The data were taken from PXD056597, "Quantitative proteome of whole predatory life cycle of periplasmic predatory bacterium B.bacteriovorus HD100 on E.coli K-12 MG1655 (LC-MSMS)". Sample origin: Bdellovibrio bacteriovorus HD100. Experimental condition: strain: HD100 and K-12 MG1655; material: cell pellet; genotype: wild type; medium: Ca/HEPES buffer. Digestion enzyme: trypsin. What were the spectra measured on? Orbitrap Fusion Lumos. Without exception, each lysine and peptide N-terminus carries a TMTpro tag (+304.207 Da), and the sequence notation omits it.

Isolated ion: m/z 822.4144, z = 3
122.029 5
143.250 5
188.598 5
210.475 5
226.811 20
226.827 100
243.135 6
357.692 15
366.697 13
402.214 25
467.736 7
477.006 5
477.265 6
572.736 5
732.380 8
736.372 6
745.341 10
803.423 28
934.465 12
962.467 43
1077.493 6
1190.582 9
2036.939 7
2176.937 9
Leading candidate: GDPSAAMLEVLDPEQNATFR, very likely
PTMs: only the fixed ones
Molecular formula: C100[13C]7H170N26[15N]2O36S
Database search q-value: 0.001
Protein match: Lon protease 2 (lon2, Q6MGP8)
Protein positions: 439-458
Species: Bdellovibrio bacteriovorus
Measured neutral mass: 2464.221 Da
Assignments:
- 477.265: b2
- 732.380: b5
- 736.372: y6
- 803.423: b6
- 934.465: b7
- 962.467: y8
- 1077.493: y9
- 1190.582: y10